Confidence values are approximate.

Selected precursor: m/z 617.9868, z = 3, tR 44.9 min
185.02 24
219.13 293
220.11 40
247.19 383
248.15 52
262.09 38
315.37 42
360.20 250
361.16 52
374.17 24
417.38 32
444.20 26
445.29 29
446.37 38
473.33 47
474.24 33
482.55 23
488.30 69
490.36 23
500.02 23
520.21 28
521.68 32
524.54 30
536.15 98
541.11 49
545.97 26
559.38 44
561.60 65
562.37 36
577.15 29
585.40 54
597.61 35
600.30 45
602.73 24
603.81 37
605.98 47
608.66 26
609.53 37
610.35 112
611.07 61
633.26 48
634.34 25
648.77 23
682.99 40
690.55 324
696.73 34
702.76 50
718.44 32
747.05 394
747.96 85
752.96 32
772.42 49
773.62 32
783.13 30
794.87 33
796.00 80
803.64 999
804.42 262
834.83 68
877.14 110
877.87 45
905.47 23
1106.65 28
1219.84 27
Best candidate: VFLLC[Carbamidomethyl]PHNVNVAPEDK (99%)
Calculated monoisotopic mass: 1850.9349 Da
Share of listed intensity explained: 65%
Cleavages seen: 9 of 15
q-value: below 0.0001
Organism: Cutibacterium granulosum
Observed mass: 1850.939 Da
Order not shown by the fragments: P6-V9, N10-V11, P13-E14, D15-K16
What each peak is:
185.02 24 ?
219.13 293 a2
220.11 40 ?
247.19 383 b2
248.15 52 ?
262.09 38 y2
315.37 42 ?
360.20 250 b3
361.16 52 b3 iso1
374.17 24 y3-NH3
417.38 32 ?
444.20 26 ?
445.29 29 ?
446.37 38 ?
473.33 47 b4
474.24 33 ?
482.55 23 ?
488.30 69 y4
490.36 23 ?
500.02 23 ?
520.21 28 ?
521.68 32 ?
524.54 30 ?
536.15 98 y14^3
541.11 49 ?
545.97 26 ?
559.38 44 y5
561.60 65 ?
562.37 36 ?
577.15 29 ?
585.40 54 ?
597.61 35 ?
600.30 45 ?
602.73 24 ?
603.81 37 ?
605.98 47 ?
608.66 26 ?
609.53 37 ?
610.35 112 y11^2
611.07 61 ?
633.26 48 ?
634.34 25 ?
648.77 23 ?
682.99 40 b12^2
690.55 324 y12^2
696.73 34 ?
702.76 50 ?
718.44 32 ?
747.05 394 y13^2
747.96 85 ?
752.96 32 ?
772.42 49 y7
773.62 32 y7 iso1
783.13 30 ?
794.87 33 ?
796.00 80 b14^2
803.64 999 y14^2
804.42 262 ?
834.83 68 ?
877.14 110 y15^2
877.87 45 ?
905.47 23 ?
1106.65 28 ?
1219.84 27 ?

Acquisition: Source species: Cutibacterium granulosum DSM 20700. Digestion enzyme: trypsin. Spectra from Orbitrap Fusion Lumos, fragmentation method CID. MS2 resolution: low (0.5 m/z tolerance).